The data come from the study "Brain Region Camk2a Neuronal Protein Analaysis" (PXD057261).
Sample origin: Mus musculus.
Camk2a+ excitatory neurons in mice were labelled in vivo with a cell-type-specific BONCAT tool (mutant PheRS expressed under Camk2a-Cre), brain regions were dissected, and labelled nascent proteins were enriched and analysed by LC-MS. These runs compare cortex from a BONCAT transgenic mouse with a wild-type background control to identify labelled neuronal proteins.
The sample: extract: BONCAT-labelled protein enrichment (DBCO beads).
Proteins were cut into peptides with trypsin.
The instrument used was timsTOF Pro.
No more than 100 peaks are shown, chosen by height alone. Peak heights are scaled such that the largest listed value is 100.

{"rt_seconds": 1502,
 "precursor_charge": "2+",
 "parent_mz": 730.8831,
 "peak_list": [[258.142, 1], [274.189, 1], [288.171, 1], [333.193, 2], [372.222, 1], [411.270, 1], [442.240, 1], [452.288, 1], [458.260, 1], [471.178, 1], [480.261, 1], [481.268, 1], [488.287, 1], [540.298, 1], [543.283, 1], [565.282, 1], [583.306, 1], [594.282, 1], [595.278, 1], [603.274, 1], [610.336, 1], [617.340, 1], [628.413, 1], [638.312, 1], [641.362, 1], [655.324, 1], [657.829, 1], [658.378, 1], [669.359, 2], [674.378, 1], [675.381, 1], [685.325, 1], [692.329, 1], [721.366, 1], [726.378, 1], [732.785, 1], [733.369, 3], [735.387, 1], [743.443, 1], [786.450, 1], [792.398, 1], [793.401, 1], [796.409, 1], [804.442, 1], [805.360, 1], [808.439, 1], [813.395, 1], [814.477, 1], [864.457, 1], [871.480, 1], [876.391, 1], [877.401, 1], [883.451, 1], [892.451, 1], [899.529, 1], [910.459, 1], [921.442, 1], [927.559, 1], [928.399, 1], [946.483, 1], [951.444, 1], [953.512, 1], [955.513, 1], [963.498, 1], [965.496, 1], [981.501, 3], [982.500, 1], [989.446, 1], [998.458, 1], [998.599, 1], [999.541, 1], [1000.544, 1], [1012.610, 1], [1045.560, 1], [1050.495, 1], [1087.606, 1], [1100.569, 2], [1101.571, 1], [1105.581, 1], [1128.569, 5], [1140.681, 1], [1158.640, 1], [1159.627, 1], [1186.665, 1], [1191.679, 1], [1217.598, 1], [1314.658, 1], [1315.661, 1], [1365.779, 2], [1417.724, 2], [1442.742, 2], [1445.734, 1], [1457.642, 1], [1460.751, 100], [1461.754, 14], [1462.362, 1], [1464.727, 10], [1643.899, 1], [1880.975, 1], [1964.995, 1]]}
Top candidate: [Formyl]-ILREEGPSAFWK
Estimated confidence: very low
Measured neutral mass: 1459.752 Da
Annotation:
1460.751 → p+
1461.754 → p+ isotope
1128.569 → b10+
981.501 → b9+
669.359 → b5+
1100.569 → a10+
333.193 → y2+
910.459 → b8+
963.498 → b9-H2O+
892.451 → b8-H2O+
726.378 → b6+
1101.571 → a10+ isotope
953.512 → a9+
480.261 → y3+
657.829 → b11++
641.362 → a5+
921.442 → y8+
792.398 → y7+
1314.658 → b11+
1315.661 → b11+ isotope
1050.495 → y9+
411.270 → b3+
735.387 → y6+
793.401 → y7+ isotope
982.500 → b9+ isotope
481.268 → y3+ isotope